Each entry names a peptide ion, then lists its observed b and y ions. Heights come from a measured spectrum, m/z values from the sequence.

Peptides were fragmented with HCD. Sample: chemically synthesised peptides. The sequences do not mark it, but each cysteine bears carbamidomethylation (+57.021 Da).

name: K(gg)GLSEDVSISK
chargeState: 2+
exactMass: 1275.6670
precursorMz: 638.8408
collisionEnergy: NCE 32
mz: [147.113,234.145,300.167,347.229,413.251,434.261,465.730,500.283,533.329,629.325,648.356,744.352,777.399,843.421,864.431,930.453,977.515,1034.536,1043.537,1130.569]
intensity: [20,87,26,18,50,47,4,10,29,12,21,19,27,20,100,24,62,95,15,5]
annotation: ["y1","y2","b2","y3","b3","y4","b8²⁺","b4","y5","b5","y6","b6","y7","b7","y8","b8","y9","y10","b9","b10"]

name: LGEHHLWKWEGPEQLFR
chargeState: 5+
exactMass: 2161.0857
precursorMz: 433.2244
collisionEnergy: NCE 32
mz: [171.113,175.119,218.139,287.640,322.187,344.182,423.727,435.271,437.214,458.563,490.914,533.928,563.330,574.273,594.309,614.309,658.830,687.357,800.389,873.437,1001.532]
intensity: [6,36,3,1,100,3,1,50,6,13,10,3,5,16,4,3,3,28,4,8,2]
annotation: ["b2","y1","y3²⁺","b5²⁺","y2","b6²⁺","y7²⁺","y3","b4","b11³⁺","b12³⁺","b13³⁺","y4","b5","b9²⁺","b15³⁺","b10²⁺","b6","b13²⁺","b7","b8"]

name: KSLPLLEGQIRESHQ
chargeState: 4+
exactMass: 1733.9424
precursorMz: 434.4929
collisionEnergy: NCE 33
mz: [147.076,186.087,216.134,270.181,284.135,328.659,329.218,371.167,385.201,391.245,426.271,449.230,477.741,500.210,539.355,542.263,598.805,652.439,655.347,656.311,769.395,954.475,1083.518]
intensity: [59,5,2,2,14,7,43,8,5,1,63,4,68,3,66,100,58,6,4,9,8,12,3]
annotation: ["y1","y3²⁺","b2","b5²⁺","y2","y5²⁺","b3","y3","y6²⁺","b7²⁺","b4","y7²⁺","y8²⁺","y4","b5","y9²⁺","y10²⁺","b6","y11²⁺","y5","y6","y8","y9"]